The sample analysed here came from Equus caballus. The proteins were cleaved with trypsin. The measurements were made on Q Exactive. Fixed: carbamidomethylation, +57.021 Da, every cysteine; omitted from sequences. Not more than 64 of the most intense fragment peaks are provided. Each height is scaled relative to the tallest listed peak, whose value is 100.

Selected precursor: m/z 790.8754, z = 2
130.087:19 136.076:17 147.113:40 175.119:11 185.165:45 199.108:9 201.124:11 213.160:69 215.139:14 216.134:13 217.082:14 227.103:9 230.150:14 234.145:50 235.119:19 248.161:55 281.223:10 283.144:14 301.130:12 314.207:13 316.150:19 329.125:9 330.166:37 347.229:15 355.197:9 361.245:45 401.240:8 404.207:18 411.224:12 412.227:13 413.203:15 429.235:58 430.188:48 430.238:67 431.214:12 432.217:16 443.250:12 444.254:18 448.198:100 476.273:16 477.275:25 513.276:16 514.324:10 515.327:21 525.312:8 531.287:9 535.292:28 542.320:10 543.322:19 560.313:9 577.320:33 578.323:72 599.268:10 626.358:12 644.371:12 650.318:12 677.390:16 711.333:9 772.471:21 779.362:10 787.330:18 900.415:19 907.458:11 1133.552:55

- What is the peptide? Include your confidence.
    FYHPEKEDGMLSK [0.99]

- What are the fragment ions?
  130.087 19 y(1)-NH3
136.076 17 imm(Y)
147.113 40 y(1)
175.119 11 n/a
185.165 45 n/a
199.108 9 n/a
201.124 11 n/a
213.160 69 n/a
215.139 14 n/a
216.134 13 y(2)-H2O
217.082 14 n/a
227.103 9 n/a
230.150 14 n/a
234.145 50 y(2)
235.119 19 n/a
248.161 55 n/a
281.223 10 n/a
283.144 14 a(2)
301.130 12 n/a
314.207 13 n/a
316.150 19 n/a
329.125 9 n/a
330.166 37 n/a
347.229 15 y(3)
355.197 9 int PEK
361.245 45 n/a
401.240 8 n/a
404.207 18 n/a
411.224 12 n/a
412.227 13 n/a
413.203 15 n/a
429.235 58 n/a
430.188 48 b(3)-H2O
430.238 67 n/a
431.214 12 n/a
432.217 16 n/a
443.250 12 n/a
444.254 18 n/a
448.198 100 b(3)
476.273 16 n/a
477.275 25 n/a
513.276 16 n/a
514.324 10 n/a
515.327 21 n/a
525.312 8 n/a
531.287 9 n/a
535.292 28 y(5)
542.320 10 n/a
543.322 19 n/a
560.313 9 n/a
577.320 33 n/a
578.323 72 n/a
599.268 10 int PEKED
626.358 12 n/a
644.371 12 n/a
650.318 12 y(6)
677.390 16 n/a
711.333 9 n/a
772.471 21 n/a
779.362 10 y(7)
787.330 18 n/a
900.415 19 n/a
907.458 11 y(8)
1133.552 55 y(10)

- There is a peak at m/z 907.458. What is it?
  m/z 907.458 represents y(8), namely the last 8 residues (KEDGMLSK), charge 1+.

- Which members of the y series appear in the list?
  y1, y2, y3, y5, y6, y7, y8 and y10.

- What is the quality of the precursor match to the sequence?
  The expected m/z is 790.8743, making the error +1.4 ppm.